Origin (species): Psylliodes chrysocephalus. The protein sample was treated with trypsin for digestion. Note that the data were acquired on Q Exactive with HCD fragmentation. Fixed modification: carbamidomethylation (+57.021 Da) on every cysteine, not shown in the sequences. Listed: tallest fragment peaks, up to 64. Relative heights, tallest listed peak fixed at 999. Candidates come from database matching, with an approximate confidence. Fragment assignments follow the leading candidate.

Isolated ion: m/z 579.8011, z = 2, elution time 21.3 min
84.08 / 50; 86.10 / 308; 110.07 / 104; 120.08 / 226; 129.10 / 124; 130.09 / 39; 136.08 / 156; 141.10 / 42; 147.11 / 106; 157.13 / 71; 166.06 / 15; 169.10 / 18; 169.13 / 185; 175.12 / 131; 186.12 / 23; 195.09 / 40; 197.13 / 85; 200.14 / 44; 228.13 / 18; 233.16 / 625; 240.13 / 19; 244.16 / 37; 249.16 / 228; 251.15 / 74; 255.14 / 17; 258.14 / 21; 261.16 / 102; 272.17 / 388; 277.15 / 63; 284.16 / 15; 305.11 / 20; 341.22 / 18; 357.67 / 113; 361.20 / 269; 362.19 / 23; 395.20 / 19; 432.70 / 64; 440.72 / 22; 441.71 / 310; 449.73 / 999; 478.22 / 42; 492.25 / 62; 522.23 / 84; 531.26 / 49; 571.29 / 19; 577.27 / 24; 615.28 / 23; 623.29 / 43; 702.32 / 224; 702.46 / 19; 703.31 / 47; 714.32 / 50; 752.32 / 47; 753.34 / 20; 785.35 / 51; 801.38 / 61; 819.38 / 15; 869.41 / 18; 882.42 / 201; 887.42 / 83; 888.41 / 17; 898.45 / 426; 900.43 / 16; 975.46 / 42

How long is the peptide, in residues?
The peptide has 10 residues.

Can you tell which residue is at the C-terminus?
Lysine (K).

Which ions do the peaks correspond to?
m/z 449.73: y8++
m/z 233.16: a2
m/z 898.45: y8
m/z 86.10: imm. L/I
m/z 120.08: imm. F
m/z 702.32: y6
m/z 169.13: internal PV-CO
m/z 129.10: y1-H2O
m/z 147.11: y1
m/z 110.07: imm. H
m/z 261.16: b2
m/z 197.13: internal PV
m/z 84.08: imm. K-NH3
m/z 130.09: y1-NH3
m/z 615.28: y5
m/z 440.72: y8-H2O++
m/z 258.14: y2-H2O
m/z 395.20: internal VSHA
m/z 571.29: precursor-NH3++

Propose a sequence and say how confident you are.
  FIPVSHAMEK - 0.99

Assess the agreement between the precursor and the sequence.
Calculated m/z: 579.8024; error: -2.3 ppm.

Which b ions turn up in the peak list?
b2.

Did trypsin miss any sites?
Zero.

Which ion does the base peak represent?
The identity of the m/z 449.73 peak is y8++: the last 8 residues (PVSHAMEK), charge 2+.